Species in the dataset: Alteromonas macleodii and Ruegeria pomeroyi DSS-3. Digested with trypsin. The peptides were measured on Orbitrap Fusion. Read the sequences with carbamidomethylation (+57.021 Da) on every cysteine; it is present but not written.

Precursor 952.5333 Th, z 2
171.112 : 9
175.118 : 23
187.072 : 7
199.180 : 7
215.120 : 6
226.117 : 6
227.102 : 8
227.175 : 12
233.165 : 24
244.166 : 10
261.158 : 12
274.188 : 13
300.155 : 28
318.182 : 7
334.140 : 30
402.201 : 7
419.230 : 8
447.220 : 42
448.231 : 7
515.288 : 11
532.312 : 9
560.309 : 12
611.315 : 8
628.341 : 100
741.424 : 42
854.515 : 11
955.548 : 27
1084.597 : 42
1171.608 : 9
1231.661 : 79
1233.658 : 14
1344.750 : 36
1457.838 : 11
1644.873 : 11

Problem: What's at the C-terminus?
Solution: Arginine (R).

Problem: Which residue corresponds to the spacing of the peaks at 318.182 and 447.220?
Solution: The gap is 129.038, which matches glutamate (E), residue mass 129.043.

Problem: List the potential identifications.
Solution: IFGELLFETLLPQEVR
ID confidence: 0.99
Other candidates: none found

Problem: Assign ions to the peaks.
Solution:
175.118 y_1
187.072 internal GE
199.180 internal LL-CO
226.117 internal PQ
227.175 internal LL
233.165 a_2
261.158 b_2
274.188 y_2
300.155 internal GEL
318.182 b_3
334.140 internal FGE
419.230 a_4
447.220 b_4
532.312 a_5
560.309 b_5
611.315 y_5-NH3
628.341 y_5
741.424 y_6
854.515 y_7
955.548 y_8
1084.597 y_9
1231.661 y_10
1344.750 y_11
1457.838 y_12